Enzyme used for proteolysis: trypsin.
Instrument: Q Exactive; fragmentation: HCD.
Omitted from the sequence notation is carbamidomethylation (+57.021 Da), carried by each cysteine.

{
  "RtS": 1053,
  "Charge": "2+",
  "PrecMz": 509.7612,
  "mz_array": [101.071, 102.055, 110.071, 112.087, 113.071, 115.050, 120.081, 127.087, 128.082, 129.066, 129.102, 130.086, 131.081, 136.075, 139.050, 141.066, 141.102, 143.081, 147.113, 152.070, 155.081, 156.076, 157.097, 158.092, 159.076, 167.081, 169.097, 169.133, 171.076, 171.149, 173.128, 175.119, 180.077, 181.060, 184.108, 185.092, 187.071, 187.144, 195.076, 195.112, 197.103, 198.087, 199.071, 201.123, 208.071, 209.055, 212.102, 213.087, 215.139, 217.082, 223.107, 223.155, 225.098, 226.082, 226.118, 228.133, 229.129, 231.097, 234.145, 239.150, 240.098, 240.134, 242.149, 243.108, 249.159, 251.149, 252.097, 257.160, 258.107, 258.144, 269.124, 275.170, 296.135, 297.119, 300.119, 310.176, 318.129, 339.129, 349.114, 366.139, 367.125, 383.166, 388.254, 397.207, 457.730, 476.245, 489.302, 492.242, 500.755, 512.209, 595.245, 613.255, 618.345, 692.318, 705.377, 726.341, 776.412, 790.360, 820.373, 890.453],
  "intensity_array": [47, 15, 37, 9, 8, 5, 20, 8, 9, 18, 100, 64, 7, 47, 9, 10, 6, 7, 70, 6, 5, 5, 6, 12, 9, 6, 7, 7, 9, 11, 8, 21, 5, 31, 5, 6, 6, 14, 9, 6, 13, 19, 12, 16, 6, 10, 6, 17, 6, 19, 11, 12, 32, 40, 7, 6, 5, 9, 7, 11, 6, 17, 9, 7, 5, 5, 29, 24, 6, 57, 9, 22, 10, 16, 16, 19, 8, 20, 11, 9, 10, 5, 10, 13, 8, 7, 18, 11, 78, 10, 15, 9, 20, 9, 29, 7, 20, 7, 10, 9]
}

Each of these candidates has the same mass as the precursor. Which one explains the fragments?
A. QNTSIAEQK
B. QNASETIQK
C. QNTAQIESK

B, that is, QNASETIQK. Totals of matched b and y ions: 5 for A, 9 for B and 5 for C.

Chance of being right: 99%
Ion assignments:
- 101.071: a1
- 102.055: imm E
- 129.102: y1-18
- 130.086: y1-17
- 147.113: y1
- 225.098: b2-18
- 226.082: b2-17
- 243.108: b2
- 257.160: y2-18
- 258.144: y2-17
- 275.170: y2
- 296.135: b3-18
- 297.119: b3-17
- 300.119: int SET-18
- 318.129: int SET
- 383.166: b4-18
- 388.254: y3
- 489.302: y4
- 500.755: precursor-18^2+
- 512.209: b5-18
- 613.255: b6-18
- 618.345: y5
- 705.377: y6
- 726.341: b7-18
- 776.412: y7
- 890.453: y8